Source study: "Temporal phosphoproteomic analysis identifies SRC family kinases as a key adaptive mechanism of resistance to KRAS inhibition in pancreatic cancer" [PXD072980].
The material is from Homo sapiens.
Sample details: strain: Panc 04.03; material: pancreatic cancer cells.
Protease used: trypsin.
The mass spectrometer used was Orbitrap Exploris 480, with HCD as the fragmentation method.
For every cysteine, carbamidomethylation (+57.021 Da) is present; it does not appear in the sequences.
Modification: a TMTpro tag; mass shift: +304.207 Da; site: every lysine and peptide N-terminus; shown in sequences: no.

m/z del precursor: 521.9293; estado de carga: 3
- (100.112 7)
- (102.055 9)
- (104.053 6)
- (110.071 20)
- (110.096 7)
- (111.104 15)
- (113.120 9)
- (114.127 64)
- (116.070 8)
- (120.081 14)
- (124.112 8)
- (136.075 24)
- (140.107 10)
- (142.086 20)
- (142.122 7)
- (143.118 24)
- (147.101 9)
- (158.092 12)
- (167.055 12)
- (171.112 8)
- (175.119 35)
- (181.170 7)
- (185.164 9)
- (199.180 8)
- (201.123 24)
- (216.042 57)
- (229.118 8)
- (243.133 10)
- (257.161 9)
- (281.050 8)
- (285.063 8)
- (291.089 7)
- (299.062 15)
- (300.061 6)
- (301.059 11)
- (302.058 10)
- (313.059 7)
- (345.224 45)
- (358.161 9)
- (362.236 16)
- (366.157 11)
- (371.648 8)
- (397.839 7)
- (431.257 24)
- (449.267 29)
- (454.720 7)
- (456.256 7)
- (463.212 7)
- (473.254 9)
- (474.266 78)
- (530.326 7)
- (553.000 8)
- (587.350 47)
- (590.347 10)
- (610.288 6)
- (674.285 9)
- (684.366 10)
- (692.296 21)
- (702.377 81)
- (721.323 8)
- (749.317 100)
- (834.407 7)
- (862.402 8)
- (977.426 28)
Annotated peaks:
175.119 y1 +R
345.224 y3 +AV
474.266 y4 +E
587.350 y5 +L
702.377 y6 +D
362.236 b1 +G
449.267 b2 +S
692.296 b3 +Y(ph)
749.317 b4 +G
862.402 b5 +L
977.426 b6 +D
158.092 y1-NH3
257.161 y2-NH3
456.256 y4-H2O
684.366 y6-H2O
431.257 b2-H2O
674.285 b3-H2O
721.323 a4
834.407 a5
143.118 GL-CO internal
171.112 GL internal
201.123 LD-CO internal
229.118 LD internal
243.133 LE internal
301.059 Y(ph)G internal
358.161 DLE internal
102.055 E immonium
136.075 Y immonium
216.042 Y(ph) immonium
Match: GSY(ph)GLDLEAVR 99%
PTMs: phosphorylation on Y3 | Molecular formula: C59[13C]7H108N15[15N]2O24P | Calculated monoisotopic mass: 1562.7666 Da | Error: -0.4 ppm | Backbone bonds with an ion: 9 of 10 | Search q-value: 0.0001 | Taxon: Homo sapiens | Observed mass: 1562.766 Da | Order taken from the database: A9-V10